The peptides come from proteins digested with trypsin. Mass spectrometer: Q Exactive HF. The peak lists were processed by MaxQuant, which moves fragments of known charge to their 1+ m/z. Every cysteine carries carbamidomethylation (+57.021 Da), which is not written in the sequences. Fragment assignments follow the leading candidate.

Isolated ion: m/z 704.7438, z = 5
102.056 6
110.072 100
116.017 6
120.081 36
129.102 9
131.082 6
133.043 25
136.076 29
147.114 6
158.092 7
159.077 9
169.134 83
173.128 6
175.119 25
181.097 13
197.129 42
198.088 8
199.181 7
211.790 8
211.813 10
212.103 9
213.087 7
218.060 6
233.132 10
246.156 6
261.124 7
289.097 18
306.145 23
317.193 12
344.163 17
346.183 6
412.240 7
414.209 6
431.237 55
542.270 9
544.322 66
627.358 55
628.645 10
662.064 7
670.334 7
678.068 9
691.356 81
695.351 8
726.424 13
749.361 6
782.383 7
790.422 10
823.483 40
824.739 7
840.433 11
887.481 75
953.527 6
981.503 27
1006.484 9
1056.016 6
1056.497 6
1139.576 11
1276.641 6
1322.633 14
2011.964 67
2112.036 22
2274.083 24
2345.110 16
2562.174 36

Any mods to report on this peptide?
Yes, it bears oxidation on M28.

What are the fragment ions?
110.072	imm(H)
169.134	int(PV-CO)
691.356	y(6)
887.481	y(8)
2011.964	b(19)
544.322	y(5)
431.237	y(4)
627.358	y(6)-CH4SO
197.129	int(PV)
823.483	y(8)-CH4SO
2562.174	b(24)
120.081	imm(F)
136.076	imm(Y)
133.043	imm(C(cam))
175.119	y(1)
2274.083	b(21)
306.145	b(3)
289.097	int(ACG)
344.163	int(PVM[+15.9949])
2345.110	b(22)
726.424	y(7)-CH4SO
317.193	y(3)
840.433	b(8)
1139.576	b(11)
790.422	y(7)
233.132	int(M[+15.9949]I-CO)
1006.484	b(19)++
542.270	b(5)
159.077	b(2)
670.334	b(6)
158.092	y(1)-NH3
782.383	b(22)+++
261.124	int(M[+15.9949]I)
213.087	int(PD)
218.060	int(CG)
246.156	y(2)
102.056	imm(E)
953.527	b(9)
346.183	y(6)++
131.082	a(2)
414.209	y(4)-NH3
1056.016	b(20)++
1276.641	b(12)

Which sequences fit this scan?
TGFVHQAVIADHPDLSGHEVYACGAPVM[+15.9949]INAAR 0.99

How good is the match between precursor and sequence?
Theory gives m/z 704.7437; the error is then +0.1 ppm.

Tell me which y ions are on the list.
y1, y2, y3, y4, y5, y6, y7 and y8.